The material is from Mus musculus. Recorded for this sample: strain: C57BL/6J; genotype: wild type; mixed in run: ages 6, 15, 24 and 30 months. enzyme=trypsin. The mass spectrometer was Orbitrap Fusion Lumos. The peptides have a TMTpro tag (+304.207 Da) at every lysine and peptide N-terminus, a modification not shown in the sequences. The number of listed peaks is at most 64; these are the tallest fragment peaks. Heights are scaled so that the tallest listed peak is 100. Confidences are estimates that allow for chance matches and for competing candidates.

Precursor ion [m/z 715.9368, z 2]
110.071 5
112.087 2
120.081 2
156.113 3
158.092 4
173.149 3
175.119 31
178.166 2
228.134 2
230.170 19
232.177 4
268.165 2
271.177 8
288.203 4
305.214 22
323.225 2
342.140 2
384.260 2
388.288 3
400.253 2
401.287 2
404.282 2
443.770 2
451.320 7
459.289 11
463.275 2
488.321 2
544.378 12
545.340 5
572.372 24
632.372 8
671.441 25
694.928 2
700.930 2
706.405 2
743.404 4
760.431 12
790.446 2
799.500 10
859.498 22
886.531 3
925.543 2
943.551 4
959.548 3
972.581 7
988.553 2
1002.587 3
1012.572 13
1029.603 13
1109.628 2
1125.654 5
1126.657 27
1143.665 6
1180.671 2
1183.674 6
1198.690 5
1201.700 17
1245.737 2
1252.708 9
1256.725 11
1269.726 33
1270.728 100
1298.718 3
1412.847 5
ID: PGIVQSGSIIR
P(correct): 99%
Modified residues: only the fixed ones; Formula: C57[13C]7H112N16[15N]2O18; Theoretical neutral mass: 1429.8578 Da; Error: +0.9 ppm; Bonds covered: 10 of 10; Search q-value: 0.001; Protein: Basement membrane-specific heparan sulfate proteoglycan core protein (Hspg2, E9PZ16); Location: 3527-3537; Species: Mus musculus; Observed mass: 1429.859 Da; Order not fixed by the main ion series: none
Marked peaks: immonium R-NH3 112.087 | y1-NH3 158.092 | y1 175.119 | internal VQ 228.134 | y2-NH3 271.177 | y2 288.203 | intact tag 305.214 | y3-NH3 384.260 | y3 401.287 | b2 459.289 | y4 488.321 | a3 544.378 | y5 545.340 | b3 572.372 | y6 632.372 | b4 671.441 | y7-NH3 743.404 | y7 760.431 | b5 799.500 | y8 859.498 | b6 886.531 | b7-H2O 925.543 | b7 943.551 | y9 972.581 | b8-H2O 1012.572 | y10 1029.603 | b9-H2O 1125.654 | b9 1143.665